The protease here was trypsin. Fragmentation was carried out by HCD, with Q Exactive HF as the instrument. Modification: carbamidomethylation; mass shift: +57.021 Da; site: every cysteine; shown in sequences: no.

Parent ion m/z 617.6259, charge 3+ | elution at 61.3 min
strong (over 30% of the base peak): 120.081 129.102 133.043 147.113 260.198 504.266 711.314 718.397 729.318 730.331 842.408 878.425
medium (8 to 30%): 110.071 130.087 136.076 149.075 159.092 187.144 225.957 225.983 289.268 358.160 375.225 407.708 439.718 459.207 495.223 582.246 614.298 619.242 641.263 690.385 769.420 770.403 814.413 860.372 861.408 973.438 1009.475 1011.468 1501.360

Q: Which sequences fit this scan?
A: IDHESFLMCTIEDLK
Match probability: 99%
Also possible: -

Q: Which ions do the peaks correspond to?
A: 110.071: immonium H | 120.081: immonium F | 129.102: y1-H2O | 130.087: y1-NH3 | 133.043: immonium C(cam) | 147.113: y1 | 260.198: y2 | 358.160: internal IED | 375.225: y3 | 439.718: y7(2+) | 459.207: internal TIED | 495.223: b4 | 504.266: y4 | 582.246: b5 | 711.314: b6-H2O | 718.397: y6 | 729.318: b6 | 814.413: a7 | 842.408: b7 | 861.408: y7-NH3 | 878.425: y7 | 973.438: b8 | 1009.475: y8

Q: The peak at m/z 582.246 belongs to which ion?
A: m/z 582.246: b5, the first 5 residues (IDHES), charge 1+.

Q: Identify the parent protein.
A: SEC23 interacting protein (SEC23IP, A0A8D3BXS6), residues 664 to 678; the same sequence is also encoded elsewhere (other genes: 2).